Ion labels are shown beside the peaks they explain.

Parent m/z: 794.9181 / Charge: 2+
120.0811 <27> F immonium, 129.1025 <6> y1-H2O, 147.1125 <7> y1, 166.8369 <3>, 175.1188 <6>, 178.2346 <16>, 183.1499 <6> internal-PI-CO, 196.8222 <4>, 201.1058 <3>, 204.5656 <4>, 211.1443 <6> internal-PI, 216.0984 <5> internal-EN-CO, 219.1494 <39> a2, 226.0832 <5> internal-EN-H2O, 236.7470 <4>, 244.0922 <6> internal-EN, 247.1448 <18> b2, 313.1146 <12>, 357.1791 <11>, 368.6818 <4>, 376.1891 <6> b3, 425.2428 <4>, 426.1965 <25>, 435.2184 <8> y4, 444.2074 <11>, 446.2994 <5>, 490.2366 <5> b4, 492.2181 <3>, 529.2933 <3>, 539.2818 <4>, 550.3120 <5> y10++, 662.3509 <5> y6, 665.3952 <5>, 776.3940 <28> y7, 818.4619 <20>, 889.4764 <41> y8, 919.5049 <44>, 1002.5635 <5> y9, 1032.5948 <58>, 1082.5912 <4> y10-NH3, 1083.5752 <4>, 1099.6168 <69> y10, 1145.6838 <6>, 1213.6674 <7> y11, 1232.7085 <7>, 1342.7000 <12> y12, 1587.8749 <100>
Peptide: FVENPILNNLSNSK
Conf.: confident, 99%
PTMs: none
Elemental formula: C70H113N19O23
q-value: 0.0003
From protein: Uncharacterized protein LOC113498792 (LOC113498792, A0A7E5W275)
Residues: 119-132
Organism: Trichoplusia ni
Neutral mass: 1587.822 Da
Order taken from the database: F1-V2, N9-L10, S11-S13

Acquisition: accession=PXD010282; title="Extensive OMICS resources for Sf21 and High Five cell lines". The study's record names Spodoptera frugiperda and Trichoplusia ni. Recorded for this sample: strain: High Five; material: cells; extract: tryptic peptides, high pH reversed-phase prefractionated; method: MaxQuant Andromeda peak list, HCD FTMS. Proteins were cut into peptides with trypsin. Multiply charged fragments may be listed at their singly charged m/z, since the data were charge-deconvoluted.